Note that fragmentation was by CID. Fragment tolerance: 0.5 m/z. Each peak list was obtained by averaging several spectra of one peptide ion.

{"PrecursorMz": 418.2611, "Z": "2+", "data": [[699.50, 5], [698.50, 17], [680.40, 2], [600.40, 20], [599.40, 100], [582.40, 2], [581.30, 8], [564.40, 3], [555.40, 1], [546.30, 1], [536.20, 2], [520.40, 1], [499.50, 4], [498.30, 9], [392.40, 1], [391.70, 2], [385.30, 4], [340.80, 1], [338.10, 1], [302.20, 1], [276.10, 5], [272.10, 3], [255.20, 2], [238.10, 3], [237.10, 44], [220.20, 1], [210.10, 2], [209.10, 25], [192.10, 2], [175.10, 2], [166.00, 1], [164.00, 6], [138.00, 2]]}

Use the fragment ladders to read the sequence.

At charge 2+, a precursor m/z of 418.2611 gives a neutral mass of 834.508 Da.

y ions in order from the C-terminus, measured from water plus a proton (19.018):
y1 175.10: +156.08 = R
y2 272.10: +97.00 = P
y3 385.30: +113.20 = L/I
y4 498.30: +113.00 = L/I
y5 599.40: +101.10 = T
y6 698.50: +99.10 = V
Intact peptide (MH+) less the final y ion: 137.01 = H

b fragments, read from the N-terminus, starting with one proton (1.007):
b2 237.10: +236.09 = a gap, perhaps H + V
b 564.40: +327.30 = an unread stretch
MH+ minus water minus the last b ion: 253.10 = a gap, perhaps P + R

The match is HVTLLPR (calculated mass 834.508 Da). These steps cannot tell L from I.

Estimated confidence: 99%
Marked peaks: y(1) at 175.10; a(2) at 209.10; b(2) at 237.10; y(2) at 272.10; y(3) at 385.30; y(4) at 498.30; b(5) at 564.40; y(5)-H2O at 581.30; y(5) at 599.40; y(5) M+1 at 600.40; y(6)-H2O at 680.40; y(6) at 698.50; y(6) M+1 at 699.50